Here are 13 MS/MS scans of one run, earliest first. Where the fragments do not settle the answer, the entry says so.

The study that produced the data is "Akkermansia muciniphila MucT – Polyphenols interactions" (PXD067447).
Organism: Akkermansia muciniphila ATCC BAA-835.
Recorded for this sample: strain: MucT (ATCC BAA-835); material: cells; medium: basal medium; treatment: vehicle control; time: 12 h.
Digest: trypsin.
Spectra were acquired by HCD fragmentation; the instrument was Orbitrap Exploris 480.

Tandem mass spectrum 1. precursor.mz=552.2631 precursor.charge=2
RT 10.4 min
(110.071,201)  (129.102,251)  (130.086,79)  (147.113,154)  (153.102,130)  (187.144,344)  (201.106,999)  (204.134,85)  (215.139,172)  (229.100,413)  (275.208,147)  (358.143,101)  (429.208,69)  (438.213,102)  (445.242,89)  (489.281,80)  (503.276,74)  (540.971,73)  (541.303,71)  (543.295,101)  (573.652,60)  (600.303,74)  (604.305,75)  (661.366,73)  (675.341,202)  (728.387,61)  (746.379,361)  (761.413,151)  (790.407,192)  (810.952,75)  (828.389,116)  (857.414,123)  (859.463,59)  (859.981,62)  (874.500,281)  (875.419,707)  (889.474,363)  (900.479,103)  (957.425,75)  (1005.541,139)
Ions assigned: 201.106 a2+; 875.419 y8+; 229.100 b2+; 746.379 y7+; 129.102 y1-H2O+; 675.341 y6+; 147.113 y1+; 857.414 y8-H2O+; 438.213 y8++; 358.143 b3+; 489.281 y4+; 130.086 y1-NH3+; 604.305 y5+; 429.208 y8-H2O++
Proposed sequence: [+26.0157]-CVEAADRGEK
Match confidence: likely, 75%

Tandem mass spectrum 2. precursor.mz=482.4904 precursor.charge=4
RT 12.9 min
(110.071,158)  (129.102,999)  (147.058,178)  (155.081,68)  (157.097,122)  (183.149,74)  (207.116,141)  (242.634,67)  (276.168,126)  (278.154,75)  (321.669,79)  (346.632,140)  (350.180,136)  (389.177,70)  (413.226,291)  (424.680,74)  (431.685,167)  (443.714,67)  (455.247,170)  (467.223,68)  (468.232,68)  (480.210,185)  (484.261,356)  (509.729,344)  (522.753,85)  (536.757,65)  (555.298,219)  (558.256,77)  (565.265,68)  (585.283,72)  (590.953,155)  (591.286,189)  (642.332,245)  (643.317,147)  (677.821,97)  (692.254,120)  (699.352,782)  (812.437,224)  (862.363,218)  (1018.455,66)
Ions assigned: 129.102 a2+; 699.352 y7+; 484.261 y4+; 509.729 b9++; 413.226 y3+; 642.332 y6+; 812.437 y8+; 555.298 y5+; 591.286 y16+++ iso1; 455.247 y9++; 110.071 H immonium; 590.953 y16+++; 207.116 y3++; 350.180 y7++; 276.168 y2+; 157.097 b2+; 677.821 b13-H2O++; 321.669 y6++; 558.256 b10++; 278.154 y5++; 424.680 b7++; 468.232 y17++++; 155.081 GP internal; 242.634 y4++; 1018.455 b9+
Proposed sequence: GVC[+71.0371]QHHDLGPLGSAAHTR
Match confidence: likely, 70%

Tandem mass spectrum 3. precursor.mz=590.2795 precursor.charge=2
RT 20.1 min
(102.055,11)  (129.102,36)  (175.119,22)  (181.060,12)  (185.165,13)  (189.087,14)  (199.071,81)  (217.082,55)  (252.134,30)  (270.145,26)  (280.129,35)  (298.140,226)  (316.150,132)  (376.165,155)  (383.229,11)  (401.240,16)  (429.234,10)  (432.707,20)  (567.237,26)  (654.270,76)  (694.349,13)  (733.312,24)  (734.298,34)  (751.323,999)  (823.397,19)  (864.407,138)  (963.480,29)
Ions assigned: 751.323 y6+; 298.140 b3-H2O+; 376.165 y6++; 864.407 y7+; 316.150 b3+; 199.071 b2-H2O+; 654.270 y5+; 217.082 b2+; 734.298 y6-NH3+; 963.480 y8+; 567.237 y4+; 733.312 y6-H2O+; 175.119 y1+; 432.707 y7++; 401.240 a4+; 189.087 a2+; 102.055 a1+; 429.234 b4+
Proposed sequence: ESVLPSSC[+71.0371]MR
Match confidence: likely, 70%

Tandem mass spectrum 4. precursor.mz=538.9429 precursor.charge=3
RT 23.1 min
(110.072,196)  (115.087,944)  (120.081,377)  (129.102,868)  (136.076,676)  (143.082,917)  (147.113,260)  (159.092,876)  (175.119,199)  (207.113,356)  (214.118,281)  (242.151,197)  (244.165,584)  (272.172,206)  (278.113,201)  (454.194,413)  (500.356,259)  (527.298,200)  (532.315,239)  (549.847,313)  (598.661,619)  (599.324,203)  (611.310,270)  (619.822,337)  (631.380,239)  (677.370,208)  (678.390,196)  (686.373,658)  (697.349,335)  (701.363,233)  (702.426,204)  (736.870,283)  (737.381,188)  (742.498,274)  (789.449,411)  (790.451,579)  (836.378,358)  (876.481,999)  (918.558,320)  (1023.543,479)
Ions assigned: 876.481 y9+; 115.087 a2+; 143.082 b2+; 129.102 y1-H2O+; 136.076 Y immonium; 1023.543 y10+; 789.449 y8+; 120.081 F immonium; 619.822 y12++; 736.870 y14++; 214.118 b3+; 611.310 y12-NH3++; 147.113 y1+; 631.380 y6+; 532.315 y5+; 701.363 y13++; 702.426 y7+; 278.113 YN internal
Proposed sequence: AAAYNTFSSAVDKAAK
Match confidence: near certain, 99%
Share of listed intensity explained: 52% | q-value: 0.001 | Organism: Akkermansia muciniphila

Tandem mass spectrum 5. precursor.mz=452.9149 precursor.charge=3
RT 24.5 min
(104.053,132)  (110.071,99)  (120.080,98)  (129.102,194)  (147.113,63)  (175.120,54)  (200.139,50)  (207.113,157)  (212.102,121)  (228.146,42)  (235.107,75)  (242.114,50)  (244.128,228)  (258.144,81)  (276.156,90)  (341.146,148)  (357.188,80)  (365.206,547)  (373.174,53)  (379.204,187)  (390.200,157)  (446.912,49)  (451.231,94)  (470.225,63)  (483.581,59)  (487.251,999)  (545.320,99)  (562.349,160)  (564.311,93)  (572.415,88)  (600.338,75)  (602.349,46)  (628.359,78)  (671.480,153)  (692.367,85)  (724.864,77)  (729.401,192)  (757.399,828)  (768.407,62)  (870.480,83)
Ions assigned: 487.251 y4+; 757.399 b7+; 244.128 y4++; 129.102 y1-H2O+; 729.401 a7+; 379.204 b7++; 390.200 y3+; 341.146 PNE internal; 212.102 PN internal; 545.320 b5+; 120.080 F immonium; 276.156 y2+; 870.480 b8+; 258.144 y2-H2O+; 628.359 b6+; 600.338 y5+; 147.113 y1+; 470.225 y4-NH3+; 373.174 y3-NH3+; 446.912 precursor-H2O+++; 228.146 b2+
Proposed sequence: ARLFGT[-18.0106]EIPNEK
Match confidence: likely, 65%
Other possibilities: ARLFGTE[-18.0106]IPNEK - long shot, 25%
The site of the modification is ambiguous.
Organism: Akkermansia muciniphila

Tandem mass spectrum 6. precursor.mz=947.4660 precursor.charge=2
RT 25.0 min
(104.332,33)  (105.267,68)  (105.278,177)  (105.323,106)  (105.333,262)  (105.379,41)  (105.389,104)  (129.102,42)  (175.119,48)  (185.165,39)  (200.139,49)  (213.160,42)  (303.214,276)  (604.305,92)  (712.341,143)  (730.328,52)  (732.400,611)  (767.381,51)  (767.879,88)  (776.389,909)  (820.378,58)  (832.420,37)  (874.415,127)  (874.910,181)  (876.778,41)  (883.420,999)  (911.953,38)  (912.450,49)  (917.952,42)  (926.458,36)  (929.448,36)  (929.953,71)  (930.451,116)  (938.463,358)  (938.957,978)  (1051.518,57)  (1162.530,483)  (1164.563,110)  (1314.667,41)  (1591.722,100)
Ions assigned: 938.957 precursor-NH3++; 776.389 y14++; 732.400 y7+; 1162.530 b10+; 938.463 precursor-H2O++; 303.214 y2+; 874.910 b16++ iso1; 874.415 b16++; 1591.722 b15+; 767.879 y14-NH3++; 1051.518 y10+; 730.328 b6+; 767.381 y14-H2O++; 200.139 a2+; 129.102 y1-H2O+
Proposed sequence: NLDGC[+71.0371]RIGFDLGGSDRK
Match confidence: toss-up, 40%

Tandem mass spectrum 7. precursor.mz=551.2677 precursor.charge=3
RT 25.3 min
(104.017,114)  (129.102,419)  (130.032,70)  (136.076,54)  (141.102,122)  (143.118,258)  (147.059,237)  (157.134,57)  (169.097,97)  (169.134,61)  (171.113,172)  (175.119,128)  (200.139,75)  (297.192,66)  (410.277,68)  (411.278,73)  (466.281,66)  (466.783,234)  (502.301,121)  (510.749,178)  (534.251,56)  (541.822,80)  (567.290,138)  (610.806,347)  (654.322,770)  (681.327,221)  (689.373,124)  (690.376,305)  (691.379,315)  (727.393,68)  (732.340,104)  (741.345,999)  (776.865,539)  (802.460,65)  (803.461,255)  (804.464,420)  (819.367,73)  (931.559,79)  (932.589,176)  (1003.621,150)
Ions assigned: 741.345 y13++; 654.322 y12++; 776.865 y14++; 610.806 y11++; 143.118 a2+; 510.749 y9++; 171.113 b2+; 567.290 y10++; 175.119 y1+; 732.340 y6-NH3+
Proposed sequence: VAC[+71.0371]SSLAAEAERMSR
Match confidence: very likely, 90%
Share of listed intensity explained: 46% | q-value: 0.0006 | Organism: Akkermansia muciniphila

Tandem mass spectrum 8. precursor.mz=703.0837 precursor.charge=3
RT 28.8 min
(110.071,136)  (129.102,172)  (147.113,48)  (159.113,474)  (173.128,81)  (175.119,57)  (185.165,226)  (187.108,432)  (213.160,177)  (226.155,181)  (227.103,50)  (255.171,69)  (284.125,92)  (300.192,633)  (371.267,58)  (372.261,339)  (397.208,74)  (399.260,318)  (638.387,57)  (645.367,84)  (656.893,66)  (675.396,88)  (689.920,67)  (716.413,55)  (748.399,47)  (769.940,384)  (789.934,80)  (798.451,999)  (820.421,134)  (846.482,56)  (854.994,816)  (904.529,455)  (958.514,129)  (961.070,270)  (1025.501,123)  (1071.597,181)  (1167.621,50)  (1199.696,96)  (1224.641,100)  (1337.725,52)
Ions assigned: 798.451 y14++; 854.994 y15++; 300.192 b3+; 159.113 a2+; 904.529 y16++; 187.108 b2+; 769.940 y13++; 372.261 y3+; 399.260 b4+; 961.070 y17++; 185.165 VI-CO internal; 226.155 PK internal; 1071.597 y9+; 213.160 VI internal; 129.102 y1-H2O+; 958.514 y8+; 1199.696 y10+; 284.125 GPE internal; 789.934 y14-NH3++; 397.208 IGPE internal; 656.893 y11++; 371.267 a4+; 846.482 y15-NH3++; 716.413 y6+; 227.103 PE internal; 147.113 y1+
Proposed sequence: SVIVIGPELKLNQC[+71.0371]GLPKK
Match confidence: likely, 70%

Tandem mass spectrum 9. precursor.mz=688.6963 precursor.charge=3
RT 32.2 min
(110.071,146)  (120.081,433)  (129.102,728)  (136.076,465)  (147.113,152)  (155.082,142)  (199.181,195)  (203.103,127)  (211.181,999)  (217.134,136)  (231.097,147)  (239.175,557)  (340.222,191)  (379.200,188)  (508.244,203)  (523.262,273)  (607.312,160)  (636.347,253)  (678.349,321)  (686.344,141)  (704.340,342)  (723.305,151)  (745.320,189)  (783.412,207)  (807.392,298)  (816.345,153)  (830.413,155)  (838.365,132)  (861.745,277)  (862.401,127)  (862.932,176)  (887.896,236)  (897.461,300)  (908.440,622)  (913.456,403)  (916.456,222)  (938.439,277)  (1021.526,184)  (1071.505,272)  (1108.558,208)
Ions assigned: 211.181 a2+; 129.102 y1-H2O+; 908.440 y8+; 239.175 b2+; 136.076 Y immonium; 913.456 y16++; 704.340 PNKNYS internal; 678.349 y6+; 807.392 y7+; 1108.558 y10+; 508.244 y4+; 340.222 b3+; 379.200 y3+; 1021.526 y9+; 862.932 y15++; 607.312 y5+; 147.113 y1+; 231.097 TE internal; 203.103 TE-CO internal
Proposed sequence: [+26.0157]-LVTPNKNYSITEAVETMK
Match confidence: very likely, 85%
Share of listed intensity explained: 59% | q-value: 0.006 | Organism: Akkermansia muciniphila

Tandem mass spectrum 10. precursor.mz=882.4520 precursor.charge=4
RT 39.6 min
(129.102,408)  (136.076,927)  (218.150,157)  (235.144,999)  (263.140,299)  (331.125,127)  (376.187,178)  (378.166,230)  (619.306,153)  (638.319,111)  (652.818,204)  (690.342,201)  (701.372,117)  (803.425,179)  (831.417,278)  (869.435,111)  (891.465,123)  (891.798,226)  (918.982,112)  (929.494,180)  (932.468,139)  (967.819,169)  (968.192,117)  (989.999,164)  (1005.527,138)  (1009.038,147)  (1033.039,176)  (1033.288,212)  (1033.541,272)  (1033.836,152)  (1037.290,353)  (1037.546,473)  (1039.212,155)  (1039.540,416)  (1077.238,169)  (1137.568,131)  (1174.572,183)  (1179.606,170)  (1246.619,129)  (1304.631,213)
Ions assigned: -
Proposed sequence: unassigned

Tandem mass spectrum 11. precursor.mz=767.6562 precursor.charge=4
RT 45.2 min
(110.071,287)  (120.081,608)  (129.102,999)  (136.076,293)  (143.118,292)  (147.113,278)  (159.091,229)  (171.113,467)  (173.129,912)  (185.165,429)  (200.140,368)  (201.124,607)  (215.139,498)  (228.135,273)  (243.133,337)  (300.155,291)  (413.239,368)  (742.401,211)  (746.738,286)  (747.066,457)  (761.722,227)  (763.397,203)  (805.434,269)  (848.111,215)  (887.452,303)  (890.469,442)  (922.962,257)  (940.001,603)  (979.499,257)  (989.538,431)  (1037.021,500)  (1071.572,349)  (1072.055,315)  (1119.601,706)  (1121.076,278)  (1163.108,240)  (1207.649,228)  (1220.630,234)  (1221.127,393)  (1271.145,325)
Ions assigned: 129.102 y1-H2O+; 1119.601 y19++; 940.001 y16++; 171.113 b2+; 747.066 y19+++ iso1; 890.469 y15++; 989.538 y17++; 1221.127 y21++ iso1; 413.239 b4+; 1271.145 y22++; 136.076 Y immonium; 143.118 a2+; 300.155 GIE internal; 746.738 y19+++; 147.113 y1+; 1163.108 y20++; 1220.630 y21++; 742.401 b7+
Proposed sequence: IGIEITDSPYVVTNMRIMTKMGEQVLK isolated at M+1
Match confidence: likely, 70%
Other possibilities: IGIEITDSPYVVVNM[+15.9949]RIMTKMGENVLK isolated at M+1 - long shot, 15%
The evidence is split between these peptides.

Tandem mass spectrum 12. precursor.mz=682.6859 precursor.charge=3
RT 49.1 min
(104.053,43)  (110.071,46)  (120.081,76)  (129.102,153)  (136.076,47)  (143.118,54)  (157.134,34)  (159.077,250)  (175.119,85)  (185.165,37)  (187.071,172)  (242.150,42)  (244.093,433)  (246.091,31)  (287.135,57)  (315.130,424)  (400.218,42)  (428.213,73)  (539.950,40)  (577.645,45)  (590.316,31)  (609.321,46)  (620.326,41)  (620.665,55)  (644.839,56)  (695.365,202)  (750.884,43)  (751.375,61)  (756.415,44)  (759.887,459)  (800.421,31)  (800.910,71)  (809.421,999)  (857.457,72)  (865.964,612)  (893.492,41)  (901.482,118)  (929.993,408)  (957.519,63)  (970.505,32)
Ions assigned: 809.421 y13++; 865.964 y14++; 759.887 y12++; 244.093 b3+; 315.130 b4+; 929.993 y16++; 159.077 a2+; 695.365 y11++; 187.071 b2+; 901.482 y15++; 175.119 y1+; 428.213 b5+; 857.457 y14-NH3++; 800.910 y13-NH3++; 751.375 y12-NH3++; 287.135 a4+; 644.839 y10++; 620.665 y16+++ iso1; 609.321 y9++; 104.053 M immonium; 750.884 y12-H2O++; 242.150 GAI internal; 400.218 a5+; 620.326 y16+++; 800.421 y13-H2O++
Proposed sequence: DAGAIVETAWKWMTGPRR isolated at M+1
Match confidence: near certain, 99%
Share of listed intensity explained: 86% | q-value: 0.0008 | Organism: Akkermansia muciniphila

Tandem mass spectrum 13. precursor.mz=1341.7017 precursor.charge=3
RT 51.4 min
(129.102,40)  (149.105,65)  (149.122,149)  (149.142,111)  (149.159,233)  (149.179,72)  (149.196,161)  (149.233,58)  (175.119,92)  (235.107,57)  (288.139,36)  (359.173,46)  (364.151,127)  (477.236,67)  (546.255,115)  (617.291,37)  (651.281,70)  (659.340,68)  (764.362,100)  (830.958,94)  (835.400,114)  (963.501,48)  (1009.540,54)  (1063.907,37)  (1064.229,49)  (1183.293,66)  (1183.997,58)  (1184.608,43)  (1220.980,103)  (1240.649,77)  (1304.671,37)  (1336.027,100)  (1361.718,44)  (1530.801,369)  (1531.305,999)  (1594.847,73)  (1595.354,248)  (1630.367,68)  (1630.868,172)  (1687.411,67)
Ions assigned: 1531.305 y27++ iso1; 1530.801 y27++; 1595.354 y28++ iso1; 1630.868 y29++ iso1; 364.151 b3+; 835.400 b7+; 764.362 b6+; 1336.027 precursor-NH3+++; 830.958 y14++; 175.119 y1+; 1594.847 y28++; 651.281 b5+; 1630.367 y29++; 477.236 b4+; 235.107 b2+; 963.501 b8+; 359.173 C[+71.0371]LA internal; 1304.671 y23++
Proposed sequence: AYELC[+71.0371]LAKPELLEIGYEIAGDRIEEAIYAPSKVER
Match confidence: toss-up, 40%